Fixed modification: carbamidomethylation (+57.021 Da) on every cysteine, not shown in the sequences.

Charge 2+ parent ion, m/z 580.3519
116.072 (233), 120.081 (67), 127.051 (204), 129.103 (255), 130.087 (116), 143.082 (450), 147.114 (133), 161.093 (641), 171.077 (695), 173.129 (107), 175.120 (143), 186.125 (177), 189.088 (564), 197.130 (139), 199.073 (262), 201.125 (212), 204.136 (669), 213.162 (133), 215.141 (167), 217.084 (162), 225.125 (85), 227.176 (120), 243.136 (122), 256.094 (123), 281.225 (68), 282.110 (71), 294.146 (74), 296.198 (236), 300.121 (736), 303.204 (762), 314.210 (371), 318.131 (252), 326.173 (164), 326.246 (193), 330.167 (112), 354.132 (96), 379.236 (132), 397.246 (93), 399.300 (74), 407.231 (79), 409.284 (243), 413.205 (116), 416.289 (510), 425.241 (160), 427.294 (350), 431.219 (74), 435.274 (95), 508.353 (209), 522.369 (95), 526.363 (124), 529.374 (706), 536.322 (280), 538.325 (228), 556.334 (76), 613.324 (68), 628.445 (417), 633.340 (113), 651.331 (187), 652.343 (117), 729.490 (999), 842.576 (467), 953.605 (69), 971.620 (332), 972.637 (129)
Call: TSELTVLLVGK
Estimated confidence: 99%
Molecular formula: C52H94N12O17; Share of listed intensity explained: 74%; Species: Homo sapiens; Observed mass: 1158.689 Da; Residues the ladder does not order: T1-S2
Fragment annotation:
m/z 147.114: y1 +K
m/z 204.136: y2 +G
m/z 303.204: y3 +V
m/z 416.289: y4 +L
m/z 529.374: y5 +L
m/z 628.445: y6 +V
m/z 729.490: y7 +T
m/z 842.576: y8 +L
m/z 971.620: y9 +E
m/z 189.088: b2 +TS
m/z 318.131: b3 +E
m/z 431.219: b4 +L
m/z 129.103: y1-H2O
m/z 130.087: y1-NH3
m/z 186.125: y2-H2O
m/z 953.605: y9-H2O
m/z 171.077: b2-H2O
m/z 300.121: b3-H2O
m/z 413.205: b4-H2O
m/z 613.324: b6-H2O
m/z 161.093: a2
m/z 173.129: TV-CO internal
m/z 197.130: LT-H2O internal
m/z 199.073: SE-H2O internal
m/z 201.125: TV internal
m/z 213.162: VL internal
m/z 215.141: LT internal
m/z 217.084: SE internal
m/z 225.125: EL-H2O internal
m/z 227.176: LL internal
m/z 243.136: EL internal
m/z 296.198: LTV-H2O internal
m/z 314.210: LTV internal
m/z 326.246: VLL internal
m/z 330.167: SEL internal
m/z 427.294: LTVL internal

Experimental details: Species sampled: Homo sapiens. Acquired with HCD fragmentation.